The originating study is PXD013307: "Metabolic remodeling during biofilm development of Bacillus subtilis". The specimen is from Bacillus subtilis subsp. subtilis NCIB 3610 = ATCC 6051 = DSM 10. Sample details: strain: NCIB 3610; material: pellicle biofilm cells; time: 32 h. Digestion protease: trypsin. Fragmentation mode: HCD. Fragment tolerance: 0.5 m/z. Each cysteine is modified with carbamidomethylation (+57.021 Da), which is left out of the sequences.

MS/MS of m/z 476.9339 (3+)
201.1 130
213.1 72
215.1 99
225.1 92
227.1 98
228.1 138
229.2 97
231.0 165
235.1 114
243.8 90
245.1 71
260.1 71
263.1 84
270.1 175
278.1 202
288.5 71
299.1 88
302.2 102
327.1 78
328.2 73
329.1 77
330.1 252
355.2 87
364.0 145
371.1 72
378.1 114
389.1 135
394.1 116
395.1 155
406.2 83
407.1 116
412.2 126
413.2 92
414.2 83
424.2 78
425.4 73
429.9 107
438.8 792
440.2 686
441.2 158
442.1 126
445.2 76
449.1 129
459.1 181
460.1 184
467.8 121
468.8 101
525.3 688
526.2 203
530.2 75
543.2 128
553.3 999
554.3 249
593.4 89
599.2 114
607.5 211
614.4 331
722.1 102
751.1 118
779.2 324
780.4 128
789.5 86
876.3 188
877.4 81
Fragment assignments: {"y2+": 278.1, "y3+": 407.1, "y6+": 722.1, "y7+": 779.2, "y8+": 876.3, "y8++": 438.8, "b2+": 270.1, "b4+": 440.2, "b5+": 553.3, "y2-H2O+": 260.1, "y3-H2O+": 389.1, "a3+": 355.2, "a5+": 525.3, "a4+ or b8++": 412.2, "b4+ 13C": 441.2, "b5+ 13C": 554.3, "y8+ 13C": 877.4}
Candidate sequences:
1. RIIGLPGDTVEMK, 99%
Modified residues: none
Chemical formula: C62H109N17O19S
Calculated monoisotopic mass: 1427.7806 Da
Precursor mass error: -0.5 ppm
Intensity explained: 48%
Backbone bonds with an ion: 7 of 12
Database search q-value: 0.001
Protein: Signal peptidase I S (sipS, P28628)
Position in protein: 84-96
Taxon: Bacillus subtilis
Observed mass: 1427.780 Da